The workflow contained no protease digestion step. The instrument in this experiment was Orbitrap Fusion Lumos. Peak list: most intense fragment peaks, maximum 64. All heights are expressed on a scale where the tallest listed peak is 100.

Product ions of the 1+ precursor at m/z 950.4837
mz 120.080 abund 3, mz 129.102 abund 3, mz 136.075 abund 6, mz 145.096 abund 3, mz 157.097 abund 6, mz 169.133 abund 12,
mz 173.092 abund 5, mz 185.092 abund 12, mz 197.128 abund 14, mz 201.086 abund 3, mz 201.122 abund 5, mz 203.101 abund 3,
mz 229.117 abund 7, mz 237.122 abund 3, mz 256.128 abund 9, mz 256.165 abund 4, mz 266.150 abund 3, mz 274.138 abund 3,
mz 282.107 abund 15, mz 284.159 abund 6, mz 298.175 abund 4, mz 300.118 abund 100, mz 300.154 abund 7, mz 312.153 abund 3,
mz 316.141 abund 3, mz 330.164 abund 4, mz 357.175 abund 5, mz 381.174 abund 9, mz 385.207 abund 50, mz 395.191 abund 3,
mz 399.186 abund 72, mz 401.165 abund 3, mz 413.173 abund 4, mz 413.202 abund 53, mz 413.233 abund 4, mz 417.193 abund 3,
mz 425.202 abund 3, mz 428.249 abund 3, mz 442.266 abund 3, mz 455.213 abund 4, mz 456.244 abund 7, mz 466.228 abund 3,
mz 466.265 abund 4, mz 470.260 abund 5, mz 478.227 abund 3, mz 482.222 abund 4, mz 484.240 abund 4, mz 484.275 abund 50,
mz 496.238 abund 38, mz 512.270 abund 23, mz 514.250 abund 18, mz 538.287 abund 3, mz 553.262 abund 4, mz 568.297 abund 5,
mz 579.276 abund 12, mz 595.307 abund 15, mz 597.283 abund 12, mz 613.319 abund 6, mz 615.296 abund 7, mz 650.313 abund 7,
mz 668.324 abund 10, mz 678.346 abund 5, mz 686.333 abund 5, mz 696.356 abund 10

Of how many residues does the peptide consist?
9 residues long.

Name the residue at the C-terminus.
The residue is phenylalanine (F).

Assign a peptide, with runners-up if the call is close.
VPSDITTAF
Conf.: confident, 99%

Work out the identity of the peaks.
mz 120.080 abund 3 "Imm-F", mz 129.102 abund 3 "none", mz 136.075 abund 6 "none", mz 145.096 abund 3 "none", mz 157.097 abund 6 "none", mz 169.133 abund 12 "a2",
mz 173.092 abund 5 "none", mz 185.092 abund 12 "none", mz 197.128 abund 14 "b2", mz 201.086 abund 3 "none", mz 201.122 abund 5 "none", mz 203.101 abund 3 "none",
mz 229.117 abund 7 "none", mz 237.122 abund 3 "y2", mz 256.128 abund 9 "internal TTA-H2O", mz 256.165 abund 4 "a3", mz 266.150 abund 3 "none", mz 274.138 abund 3 "internal TTA",
mz 282.107 abund 15 "internal PSD-H2O", mz 284.159 abund 6 "b3", mz 298.175 abund 4 "none", mz 300.118 abund 100 "internal PSD", mz 300.154 abund 7 "none", mz 312.153 abund 3 "internal DIT-H2O",
mz 316.141 abund 3 "none", mz 330.164 abund 4 "internal DIT", mz 357.175 abund 5 "none", mz 381.174 abund 9 "b4-H2O", mz 385.207 abund 50 "none", mz 395.191 abund 3 "none",
mz 399.186 abund 72 "b4", mz 401.165 abund 3 "none", mz 413.173 abund 4 "none", mz 413.202 abund 53 "internal PSDI", mz 413.233 abund 4 "none", mz 417.193 abund 3 "none",
mz 425.202 abund 3 "none", mz 428.249 abund 3 "none", mz 442.266 abund 3 "none", mz 455.213 abund 4 "none", mz 456.244 abund 7 "none", mz 466.228 abund 3 "none",
mz 466.265 abund 4 "none", mz 470.260 abund 5 "none", mz 478.227 abund 3 "none", mz 482.222 abund 4 "none", mz 484.240 abund 4 "none", mz 484.275 abund 50 "a5",
mz 496.238 abund 38 "none", mz 512.270 abund 23 "b5", mz 514.250 abund 18 "internal PSDIT", mz 538.287 abund 3 "none", mz 553.262 abund 4 "none", mz 568.297 abund 5 "none",
mz 579.276 abund 12 "none", mz 595.307 abund 15 "b6-H2O", mz 597.283 abund 12 "none", mz 613.319 abund 6 "b6", mz 615.296 abund 7 "internal PSDITT", mz 650.313 abund 7 "none",
mz 668.324 abund 10 "none", mz 678.346 abund 5 "none", mz 686.333 abund 5 "none", mz 696.356 abund 10 "b7-H2O"